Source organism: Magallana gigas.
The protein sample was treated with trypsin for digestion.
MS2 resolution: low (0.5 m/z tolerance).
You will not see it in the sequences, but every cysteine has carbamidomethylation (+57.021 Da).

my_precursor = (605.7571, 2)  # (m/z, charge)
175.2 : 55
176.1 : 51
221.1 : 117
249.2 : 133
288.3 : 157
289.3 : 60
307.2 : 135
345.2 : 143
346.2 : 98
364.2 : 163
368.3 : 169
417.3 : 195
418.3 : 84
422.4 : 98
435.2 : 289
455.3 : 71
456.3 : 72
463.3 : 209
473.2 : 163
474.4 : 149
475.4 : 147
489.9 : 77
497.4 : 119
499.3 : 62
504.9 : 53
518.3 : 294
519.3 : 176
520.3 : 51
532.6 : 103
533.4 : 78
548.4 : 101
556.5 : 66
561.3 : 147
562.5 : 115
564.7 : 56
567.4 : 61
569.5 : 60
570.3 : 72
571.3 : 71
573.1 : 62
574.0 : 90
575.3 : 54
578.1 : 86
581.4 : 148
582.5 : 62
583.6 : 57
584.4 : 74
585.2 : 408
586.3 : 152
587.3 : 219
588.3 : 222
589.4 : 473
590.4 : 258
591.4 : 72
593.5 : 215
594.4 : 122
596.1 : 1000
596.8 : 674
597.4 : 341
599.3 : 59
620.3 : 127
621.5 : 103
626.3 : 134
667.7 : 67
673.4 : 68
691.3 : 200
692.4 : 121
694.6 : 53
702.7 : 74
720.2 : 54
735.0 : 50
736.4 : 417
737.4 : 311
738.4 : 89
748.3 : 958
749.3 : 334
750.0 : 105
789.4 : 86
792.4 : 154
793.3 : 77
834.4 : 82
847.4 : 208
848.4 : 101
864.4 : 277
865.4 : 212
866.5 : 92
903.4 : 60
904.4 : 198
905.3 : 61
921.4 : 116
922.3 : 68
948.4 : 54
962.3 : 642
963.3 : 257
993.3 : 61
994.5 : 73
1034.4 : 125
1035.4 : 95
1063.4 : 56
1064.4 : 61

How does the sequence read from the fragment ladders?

The uncharged mass of the precursor at m/z 605.7571 (2+) is 1209.500 Da.

The y ions, taken from the C-terminus, build up from water plus a proton (19.018):
y2 307.2: +288.2 = a gap (could be C(+57.02) + K/Q, in either order)
y4 585.2: +278.0 = a gap (could be D + Y, or F + M, or M + M(+15.99), in either order)
y5 748.3: +163.1 = Y
y6 847.4: +99.1 = V
y7 962.3: +114.9 = D
y8 1063.4: +101.1 = T
Step from the last y ion to MH+: 147.1 = F

Reading from the N-terminal end, the b series starts at a proton (1.007):
b2 249.2: +248.2 = a gap (could be F + T, or M(+15.99) + T, in either order)
b3 364.2: +115.0 = D
b4 463.3: +99.1 = V
b5 626.3: +163.0 = Y
b6 789.4: +163.1 = Y
b7 904.4: +115.0 = D
b8 1064.4: +160.0 = C(+57.02)
Interval from the last b ion to the full peptide (MH+ less H2O): 128.1 = K/Q

The peptide in the match is FTDVYYDCK, at 1209.501 Da by calculation. The ladders do not distinguish K from Q.

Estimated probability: 0.99
Identified fragments:
221.1 → a2
249.2 → b2
307.2 → y2
364.2 → b3
435.2 → a4
463.3 → b4
585.2 → y4
586.3 → y4 M+1
596.8 → precursor-18^2+
626.3 → b5
748.3 → y5
749.3 → y5 M+1
789.4 → b6
847.4 → y6
848.4 → y6 M+1
904.4 → b7
905.3 → b7 M+1
962.3 → y7
963.3 → y7 M+1
1063.4 → y8
1064.4 → b8